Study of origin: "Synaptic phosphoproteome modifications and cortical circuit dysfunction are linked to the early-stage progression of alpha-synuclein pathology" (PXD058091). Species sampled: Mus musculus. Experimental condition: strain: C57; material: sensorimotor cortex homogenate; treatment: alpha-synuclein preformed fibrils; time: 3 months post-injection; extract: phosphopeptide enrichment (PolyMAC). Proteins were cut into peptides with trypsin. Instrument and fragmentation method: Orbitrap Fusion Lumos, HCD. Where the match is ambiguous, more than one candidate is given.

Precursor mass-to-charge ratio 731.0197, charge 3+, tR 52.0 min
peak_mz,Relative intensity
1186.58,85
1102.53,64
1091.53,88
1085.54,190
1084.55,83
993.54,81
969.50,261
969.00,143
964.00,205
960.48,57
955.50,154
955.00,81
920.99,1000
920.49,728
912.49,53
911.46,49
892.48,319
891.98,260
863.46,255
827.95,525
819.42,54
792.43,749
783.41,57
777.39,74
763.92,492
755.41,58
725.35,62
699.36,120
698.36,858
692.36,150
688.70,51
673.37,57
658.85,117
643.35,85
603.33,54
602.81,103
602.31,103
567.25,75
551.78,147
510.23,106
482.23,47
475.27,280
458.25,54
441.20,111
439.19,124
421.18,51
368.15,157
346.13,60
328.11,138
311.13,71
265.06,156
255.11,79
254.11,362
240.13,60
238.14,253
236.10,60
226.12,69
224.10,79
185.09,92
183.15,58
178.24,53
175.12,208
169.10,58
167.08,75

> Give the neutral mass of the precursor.
In daltons, 2190.037, from (m/z − 1.00728) × 3.

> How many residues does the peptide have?
The peptide is 22 residues long.

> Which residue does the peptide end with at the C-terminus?
R = arginine.

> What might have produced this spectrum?
S[+79.9663]PSGGAAGPLLTPSQSLDGSRR
Confidence: 85%
Alternative assignments: something unlisted, 15%

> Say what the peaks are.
{"y19^2+i": 920.99, "precursor-H3PO4^3": 698.36, "y15^2": 792.43, "y19^2": 920.49, "y16^2": 827.95, "y14^2": 763.92, "b3-H3PO4": 254.11, "y18^2+i": 892.48, "y4": 475.27, "y18^2": 891.98, "y17^2": 863.46, "y4^2": 238.14, "y1": 175.12, "y20^2": 964.00, "y10-NH3": 1085.54, "b5-H3PO4": 368.15, "b2": 265.06, "y20-H2O^2+i": 955.50, "y10^2": 551.78, "b6-H3PO4": 439.19, "y12^2": 658.85, "b7-H3PO4": 510.23, "PS internal": 185.09, "y11-NH3": 1186.58, "y10-H2O": 1084.55, "y20-H2O^2": 955.00, "b8-H3PO4": 567.25, "b2-H3PO4": 167.08, "b10-H3PO4": 777.39, "b4-H3PO4": 311.13, "AGP internal": 226.12, "precursor-NH3^3": 725.35, "y14-NH3^2": 755.41, "y4-NH3": 458.25}

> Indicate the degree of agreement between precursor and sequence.
theoretical_mz=731.0216; error=-2.6 ppm.